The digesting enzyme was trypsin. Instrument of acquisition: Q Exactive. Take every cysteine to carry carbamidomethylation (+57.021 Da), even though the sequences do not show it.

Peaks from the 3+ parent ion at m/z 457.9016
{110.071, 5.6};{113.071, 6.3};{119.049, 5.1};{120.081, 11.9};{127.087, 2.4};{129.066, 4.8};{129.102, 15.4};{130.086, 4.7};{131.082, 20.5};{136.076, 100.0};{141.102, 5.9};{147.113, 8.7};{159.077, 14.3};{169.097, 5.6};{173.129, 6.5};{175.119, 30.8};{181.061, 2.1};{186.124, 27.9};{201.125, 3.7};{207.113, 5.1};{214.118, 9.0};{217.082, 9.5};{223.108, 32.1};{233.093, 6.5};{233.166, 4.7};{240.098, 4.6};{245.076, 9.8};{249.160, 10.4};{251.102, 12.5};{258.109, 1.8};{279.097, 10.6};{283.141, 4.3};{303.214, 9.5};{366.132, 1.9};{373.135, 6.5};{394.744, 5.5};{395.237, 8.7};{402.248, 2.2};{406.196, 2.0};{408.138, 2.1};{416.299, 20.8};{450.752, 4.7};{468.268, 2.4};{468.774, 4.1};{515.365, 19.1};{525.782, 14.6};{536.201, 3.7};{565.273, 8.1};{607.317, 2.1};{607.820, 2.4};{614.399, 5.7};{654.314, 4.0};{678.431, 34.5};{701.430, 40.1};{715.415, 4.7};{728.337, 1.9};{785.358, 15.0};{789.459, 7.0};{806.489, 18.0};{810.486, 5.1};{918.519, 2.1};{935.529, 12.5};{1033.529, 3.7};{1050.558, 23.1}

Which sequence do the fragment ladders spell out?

For the precursor at m/z 457.9016 in charge state 3+, the neutral mass is 1370.683 Da.

y ions in order from the C-terminus, measured from water plus a proton (19.018):
y1 175.119: +156.101 = R
y2 303.214: +128.095 = K
y3 416.299: +113.085 = L/I
y4 515.365: +99.066 = V
y5 678.431: +163.066 = Y
y6 806.489: +128.058 = Q
y7 935.529: +129.040 = E
y8 1050.558: +115.029 = D
Gap between the last y ion and the whole peptide (MH+): 321.13 = an unassigned stretch

Reading, N- to C-terminus: {321.13}DEQYVLKR (unresolved stretches are given as masses). Any L could be I.

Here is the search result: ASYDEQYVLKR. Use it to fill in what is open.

ASY weighs 321.132, for the gap of 321.13.
Total: 1370.683 Da calculated, 1370.683 Da from the precursor.

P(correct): 0.99
What each peak is: 131.08 -> a2, 136.08 -> imm Y, 159.08 -> b2, 175.12 -> y1, 217.08 -> internal DE-CO, 223.11 -> internal SY-CO, 233.09 -> internal SY-H2O, 240.10 -> internal EQ-H2O, 245.08 -> internal DE, 251.10 -> internal SY, 258.11 -> internal EQ, 279.10 -> internal YD, 303.21 -> y2, 366.13 -> internal SYD, 373.14 -> internal DEQ, 395.24 -> y6-NH3 2+, 408.14 -> internal YDE, 416.30 -> y3, 468.27 -> y7 2+, 515.37 -> y4, 525.78 -> y8 2+, 536.20 -> internal YDEQ, 607.32 -> y9 2+, 607.82 -> y9 2+ isotope, 678.43 -> y5, 789.46 -> y6-NH3, 806.49 -> y6, 935.53 -> y7, 1033.53 -> y8-NH3, 1050.56 -> y8